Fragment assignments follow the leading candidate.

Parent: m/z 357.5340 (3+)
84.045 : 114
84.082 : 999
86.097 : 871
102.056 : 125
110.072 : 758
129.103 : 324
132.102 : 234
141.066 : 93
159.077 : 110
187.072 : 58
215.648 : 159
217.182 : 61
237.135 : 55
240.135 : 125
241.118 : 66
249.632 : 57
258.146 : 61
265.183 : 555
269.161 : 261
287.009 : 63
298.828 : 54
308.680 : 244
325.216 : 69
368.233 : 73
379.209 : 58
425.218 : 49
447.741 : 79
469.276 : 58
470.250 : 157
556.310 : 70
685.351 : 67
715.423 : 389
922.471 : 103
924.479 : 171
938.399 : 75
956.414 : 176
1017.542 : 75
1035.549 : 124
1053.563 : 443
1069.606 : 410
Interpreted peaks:
- 132.102: y1 +I
- 269.161: y2 +H
- 368.233: y3 +V
- 469.276: y4 +T
- 556.310: y5 +S
- 685.351: y6 +E
- 258.146: b2 +KE
- 470.250: b8(2+)
- 924.479: y8-18
- 240.135: b2-18
- 241.118: b2-17
- 249.632: b4-17(2+)
- 922.471: b8-17
- 425.218: STVH internal
- 84.045: Imm-E-18
- 84.082: Imm-K-17
- 86.097: Imm-L/I
- 102.056: Imm-E
- 110.072: Imm-H
Peptide call: KEKESTVHI
Confidence: confident
Share of listed intensity explained: 55% | Backbone bonds with an ion: 7 of 8 | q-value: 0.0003 | Protein's organism: Homo sapiens

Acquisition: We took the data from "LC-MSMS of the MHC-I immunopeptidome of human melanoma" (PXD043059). This one is from Homo sapiens. Sample conditions: extract: MHC class I immunoprecipitated peptides. Protease treatment was omitted before the peptides were measured. MS used: orbitrap.